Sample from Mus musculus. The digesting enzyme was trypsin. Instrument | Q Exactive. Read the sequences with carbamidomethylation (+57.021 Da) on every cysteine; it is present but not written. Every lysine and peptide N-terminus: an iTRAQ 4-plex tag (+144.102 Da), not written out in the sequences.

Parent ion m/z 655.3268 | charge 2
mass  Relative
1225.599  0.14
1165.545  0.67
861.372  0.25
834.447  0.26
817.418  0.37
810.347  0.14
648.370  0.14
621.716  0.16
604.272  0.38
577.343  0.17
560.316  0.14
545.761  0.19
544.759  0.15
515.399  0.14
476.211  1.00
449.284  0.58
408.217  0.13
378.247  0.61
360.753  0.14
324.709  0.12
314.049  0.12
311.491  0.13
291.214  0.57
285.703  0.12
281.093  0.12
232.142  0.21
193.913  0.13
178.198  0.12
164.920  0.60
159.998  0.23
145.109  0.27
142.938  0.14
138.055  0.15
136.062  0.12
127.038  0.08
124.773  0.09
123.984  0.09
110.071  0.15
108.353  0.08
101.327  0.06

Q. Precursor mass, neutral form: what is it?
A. Subtract 1.00728 from the m/z and multiply the result by 2: 1308.639 Da.

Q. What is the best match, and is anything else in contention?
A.
#1 SEDQEQASK (prob. 0.99)

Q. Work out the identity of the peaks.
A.
145.109: cleaved tag
232.142: b1+
291.214: y1+
378.247: y2+
449.284: y3+
476.211: b3+
560.316: y4-NH3+
577.343: y4+
604.272: b4+
817.418: y6-NH3+
834.447: y6+
861.372: b6+

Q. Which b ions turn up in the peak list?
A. b1, b3, b4 and b6.

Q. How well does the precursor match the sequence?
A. The expected m/z is 655.3273, making the error -0.8 ppm.

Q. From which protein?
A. Ankyrin-1 (Ank1, Q02357), residues 870 to 878.

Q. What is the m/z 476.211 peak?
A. The annotation at m/z 476.211 is b3+, which stands for the first 3 residues (SED), charge 1+.